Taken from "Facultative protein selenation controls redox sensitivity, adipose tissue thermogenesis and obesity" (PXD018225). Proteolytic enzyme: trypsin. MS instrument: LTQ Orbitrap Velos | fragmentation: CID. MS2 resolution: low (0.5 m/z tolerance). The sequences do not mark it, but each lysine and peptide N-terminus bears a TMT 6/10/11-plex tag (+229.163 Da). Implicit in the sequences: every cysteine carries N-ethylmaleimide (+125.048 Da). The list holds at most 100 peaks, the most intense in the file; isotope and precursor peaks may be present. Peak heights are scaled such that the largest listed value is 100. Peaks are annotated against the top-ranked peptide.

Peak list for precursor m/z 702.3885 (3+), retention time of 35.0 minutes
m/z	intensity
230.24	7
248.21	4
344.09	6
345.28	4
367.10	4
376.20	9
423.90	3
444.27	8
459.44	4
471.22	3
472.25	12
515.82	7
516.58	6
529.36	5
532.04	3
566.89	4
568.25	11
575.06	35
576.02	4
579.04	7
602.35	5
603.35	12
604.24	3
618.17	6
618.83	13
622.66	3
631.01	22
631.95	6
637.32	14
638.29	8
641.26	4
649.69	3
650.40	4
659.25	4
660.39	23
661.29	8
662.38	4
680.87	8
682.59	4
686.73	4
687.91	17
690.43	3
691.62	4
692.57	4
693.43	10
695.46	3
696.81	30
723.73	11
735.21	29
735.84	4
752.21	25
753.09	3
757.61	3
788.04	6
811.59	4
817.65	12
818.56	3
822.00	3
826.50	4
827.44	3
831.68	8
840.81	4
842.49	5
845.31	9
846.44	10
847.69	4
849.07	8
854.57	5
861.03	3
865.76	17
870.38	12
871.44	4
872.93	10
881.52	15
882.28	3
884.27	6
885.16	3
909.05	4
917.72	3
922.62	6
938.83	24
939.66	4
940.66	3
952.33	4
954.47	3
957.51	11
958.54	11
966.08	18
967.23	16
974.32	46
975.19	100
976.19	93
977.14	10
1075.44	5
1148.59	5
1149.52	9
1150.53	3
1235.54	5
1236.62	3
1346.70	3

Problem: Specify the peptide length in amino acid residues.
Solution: 15 residues long.

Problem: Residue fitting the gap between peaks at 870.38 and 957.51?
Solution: The peaks are 87.13 apart, matching serine (S) with residue mass 87.03.

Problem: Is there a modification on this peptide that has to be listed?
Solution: No modifications to list.

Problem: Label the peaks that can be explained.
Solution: y5 at 637.32; y8 +PGK at 1148.59; y8++ at 575.06; y9++ +S at 618.83; y11++ +PI at 723.73; y12++ +G at 752.21; y13++ +M at 817.65; y14++ +Q at 881.52; b2 +NQ at 472.25; b3 +M at 603.35; b4 +G at 660.39; b6 +PI at 870.38; b7 +S at 957.51; b10++ +PGK at 735.21; b12++ +PM at 849.07; b13++ +F at 922.62; b14++ +S at 966.08; a2 at 444.27; y14-NH3++ or y14-H2O++ at 872.93; p-H2O+++ at 696.81; b3 13C at 604.24; b4 13C at 661.29; b6 13C at 871.44

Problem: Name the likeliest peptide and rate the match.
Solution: NQMGPISPGKPMFSR
Est. probability: 0.99

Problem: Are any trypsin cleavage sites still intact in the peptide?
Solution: No missed sites.